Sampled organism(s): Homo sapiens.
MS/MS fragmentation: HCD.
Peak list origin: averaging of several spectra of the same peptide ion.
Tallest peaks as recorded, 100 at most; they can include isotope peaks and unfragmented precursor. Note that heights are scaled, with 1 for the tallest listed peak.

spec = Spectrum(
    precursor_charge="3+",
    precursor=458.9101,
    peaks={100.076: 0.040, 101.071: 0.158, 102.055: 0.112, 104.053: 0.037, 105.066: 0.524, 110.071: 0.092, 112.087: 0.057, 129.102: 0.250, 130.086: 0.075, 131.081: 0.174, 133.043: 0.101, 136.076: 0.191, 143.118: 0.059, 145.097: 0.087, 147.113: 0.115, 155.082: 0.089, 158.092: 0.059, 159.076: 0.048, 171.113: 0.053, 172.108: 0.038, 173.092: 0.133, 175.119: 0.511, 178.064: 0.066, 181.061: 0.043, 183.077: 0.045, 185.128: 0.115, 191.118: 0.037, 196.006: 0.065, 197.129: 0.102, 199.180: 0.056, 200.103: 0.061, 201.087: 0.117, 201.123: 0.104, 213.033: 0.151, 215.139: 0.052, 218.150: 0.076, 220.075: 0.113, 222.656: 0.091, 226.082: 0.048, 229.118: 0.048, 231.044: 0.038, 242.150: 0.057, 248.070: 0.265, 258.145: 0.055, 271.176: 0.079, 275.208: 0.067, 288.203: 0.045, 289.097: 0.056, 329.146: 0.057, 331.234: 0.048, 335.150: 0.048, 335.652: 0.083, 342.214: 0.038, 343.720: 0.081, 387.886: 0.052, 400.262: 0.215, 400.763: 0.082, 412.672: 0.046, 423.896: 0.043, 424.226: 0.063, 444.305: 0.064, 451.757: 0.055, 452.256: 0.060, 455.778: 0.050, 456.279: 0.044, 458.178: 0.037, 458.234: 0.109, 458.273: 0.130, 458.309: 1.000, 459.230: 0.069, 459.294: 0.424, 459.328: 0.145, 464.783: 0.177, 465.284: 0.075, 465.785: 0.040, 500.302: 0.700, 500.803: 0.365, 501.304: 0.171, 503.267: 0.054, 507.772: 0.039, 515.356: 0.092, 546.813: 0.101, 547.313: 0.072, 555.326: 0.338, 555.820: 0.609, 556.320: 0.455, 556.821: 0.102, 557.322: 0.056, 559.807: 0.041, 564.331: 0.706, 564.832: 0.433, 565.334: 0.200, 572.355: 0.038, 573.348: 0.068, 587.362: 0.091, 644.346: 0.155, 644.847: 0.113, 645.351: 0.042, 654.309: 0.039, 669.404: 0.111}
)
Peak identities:
m/z 175.119: y1
m/z 444.305: y3
m/z 222.656: y3^2
m/z 573.348: y4
m/z 343.720: y5^2
m/z 400.262: y6^2
m/z 464.783: y7^2
m/z 500.302: y8^2
m/z 564.331: y9^2
m/z 644.346: y10^2
m/z 248.070: b2
m/z 158.092: y1-NH3
m/z 669.404: y5-NH3
m/z 455.778: y7-H2O^2
m/z 555.820: y9-NH3^2
m/z 220.075: a2
m/z 172.108: int QA-CO
m/z 173.092: int AE-CO
m/z 183.077: int AE-H2O
m/z 200.103: int QA
m/z 201.087: int AE
m/z 289.097: int C[Carbamidomethyl]Q
m/z 329.146: int QAE
m/z 101.071: imm(Q)
m/z 102.055: imm(E)
m/z 112.087: imm(R-NH3)
m/z 133.043: imm(C(cam))
m/z 400.763: y6^2 13C
m/z 456.279: y7-H2O^2 13C
m/z 465.284: y7^2 13C
m/z 465.785: y7^2 13C2
m/z 500.803: y8^2 13C
m/z 501.304: y8^2 13C2
m/z 556.320: y9-NH3^2 13C
m/z 556.821: y9-NH3^2 13C2
m/z 557.322: y9-NH3^2 13C3
m/z 564.832: y9^2 13C
m/z 565.334: y9^2 13C2
m/z 644.847: y10^2 13C
m/z 645.351: y10^2 13C2
Sequence: SC[Carbamidomethyl]QAEIIELRR - 99%
Explained intensity: 52%; Bonds covered: 9 of 10; Order not fixed by the main ion series: L9-R10